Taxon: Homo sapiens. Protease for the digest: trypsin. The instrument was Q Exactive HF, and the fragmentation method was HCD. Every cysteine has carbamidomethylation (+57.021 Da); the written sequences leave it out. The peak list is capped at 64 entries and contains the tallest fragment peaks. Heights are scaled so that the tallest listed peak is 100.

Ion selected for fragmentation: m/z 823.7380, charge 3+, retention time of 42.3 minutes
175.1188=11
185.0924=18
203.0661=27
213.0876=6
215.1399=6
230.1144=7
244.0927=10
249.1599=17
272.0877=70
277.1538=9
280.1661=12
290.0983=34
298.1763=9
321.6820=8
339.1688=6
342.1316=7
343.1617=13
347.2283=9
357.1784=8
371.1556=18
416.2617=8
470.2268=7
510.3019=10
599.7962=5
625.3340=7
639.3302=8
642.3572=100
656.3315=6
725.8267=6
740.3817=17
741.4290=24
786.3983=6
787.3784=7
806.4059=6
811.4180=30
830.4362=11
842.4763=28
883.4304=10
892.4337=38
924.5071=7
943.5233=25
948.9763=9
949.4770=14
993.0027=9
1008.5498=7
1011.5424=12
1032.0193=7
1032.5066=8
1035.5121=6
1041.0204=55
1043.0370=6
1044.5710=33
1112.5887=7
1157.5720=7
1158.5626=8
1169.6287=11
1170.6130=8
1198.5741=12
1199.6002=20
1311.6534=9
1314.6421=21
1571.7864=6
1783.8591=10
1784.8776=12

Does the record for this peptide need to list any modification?
Negative.

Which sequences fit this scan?
SDSVPSLPDEKDSTSIATEYSLK
Probability: 0.99

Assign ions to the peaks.
mz,ion
185.0924,int. PS
203.0661,b2
213.0876,int. PD
272.0877,b3-H2O
280.1661,int. PSL-H2O
290.0983,b3
298.1763,int. PSL
342.1316,int. PDE
347.2283,y3
371.1556,b4-H2O
470.2268,int. PDEK
639.3302,y5
740.3817,y6
786.3983,y14²⁺
811.4180,y7
883.4304,y16-H2O²⁺
892.4337,y16²⁺
924.5071,y8
948.9763,y17²⁺
949.4770,y17²⁺ 13C
1011.5424,y9
1032.0193,y19-H2O²⁺
1032.5066,y19-NH3²⁺
1041.0204,y19²⁺
1112.5887,y10
1199.6002,y11
1314.6421,y12
1571.7864,y14
1783.8591,y16
1784.8776,y16 13C

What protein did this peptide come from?
Centrosome-associated protein 350 (CEP350, Q5VT06), residues 1587 to 1609.

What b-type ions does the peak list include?
b2 and b3.

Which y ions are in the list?
y3, y5, y6, y7, y8, y9, y10, y11, y12, y14, y16, y17 and y19.

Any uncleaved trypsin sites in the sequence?
1, namely after K11.